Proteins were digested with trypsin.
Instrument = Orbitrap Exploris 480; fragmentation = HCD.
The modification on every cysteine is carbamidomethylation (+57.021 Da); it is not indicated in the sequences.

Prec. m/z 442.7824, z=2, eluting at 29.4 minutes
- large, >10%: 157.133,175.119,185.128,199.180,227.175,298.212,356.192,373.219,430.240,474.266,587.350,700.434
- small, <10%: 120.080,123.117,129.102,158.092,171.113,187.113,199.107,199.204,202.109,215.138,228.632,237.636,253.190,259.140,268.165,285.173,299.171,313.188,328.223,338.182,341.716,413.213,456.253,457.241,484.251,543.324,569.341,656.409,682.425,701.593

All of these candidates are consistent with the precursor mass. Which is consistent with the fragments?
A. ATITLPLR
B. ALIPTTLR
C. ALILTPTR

Option C: ALILTPTR.

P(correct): 0.99
What each peak is:
175.119,y1
373.219,y3
474.266,y4
237.636,y4^2
587.350,y5
700.434,y6
185.128,b2
298.212,b3
158.092,y1-17
259.140,y2-17
356.192,y3-17
456.253,y4-18
457.241,y4-17
228.632,y4-18^2
569.341,y5-18
285.173,y5-18^2
682.425,y6-18
341.716,y6-18^2
157.133,a2
171.113,int TP-28
199.107,int TP
199.180,int LI-28
215.138,int LT
227.175,int LI
328.223,int ILT